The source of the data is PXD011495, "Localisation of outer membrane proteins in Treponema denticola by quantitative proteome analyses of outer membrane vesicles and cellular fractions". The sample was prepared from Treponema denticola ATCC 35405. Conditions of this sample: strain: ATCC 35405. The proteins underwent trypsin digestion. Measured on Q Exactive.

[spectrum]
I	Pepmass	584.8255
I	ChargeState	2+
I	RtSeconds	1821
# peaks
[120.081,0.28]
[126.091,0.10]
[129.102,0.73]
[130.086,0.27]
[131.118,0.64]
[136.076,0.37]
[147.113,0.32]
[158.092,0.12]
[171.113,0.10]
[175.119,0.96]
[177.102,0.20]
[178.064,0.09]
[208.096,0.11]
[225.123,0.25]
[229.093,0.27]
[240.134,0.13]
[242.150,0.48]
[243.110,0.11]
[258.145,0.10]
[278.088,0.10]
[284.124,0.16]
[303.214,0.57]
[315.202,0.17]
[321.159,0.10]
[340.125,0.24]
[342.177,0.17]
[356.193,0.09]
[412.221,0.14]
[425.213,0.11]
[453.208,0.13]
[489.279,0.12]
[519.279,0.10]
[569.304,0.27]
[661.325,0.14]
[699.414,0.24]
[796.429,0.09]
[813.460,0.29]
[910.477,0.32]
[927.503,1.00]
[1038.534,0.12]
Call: LQNNLPGEKR
Estimated confidence: near certain
Chemical formula: C49H85N17O16; Monoisotopic mass: 1167.6360 Da; Protein's organism: Treponema denticola; Measured neutral mass: 1167.636 Da; Specificity: one end was not made by the enzyme
Annotation: y1-17 158.09; y1 175.12; b2-17 225.12; int NN 229.09; int EK-18 240.13; b2 242.15; int QN 243.11; int EK 258.15; int PGE 284.12; y2 303.21; int NNL 342.18; b3 356.19; int PGEK 412.22; b4-17 453.21; y4 489.28; y9-18^2 519.28; y5-17 569.30; y6 699.41; y7-17 796.43; y7 813.46; y8-17 910.48; y8 927.50; y9-17 1038.53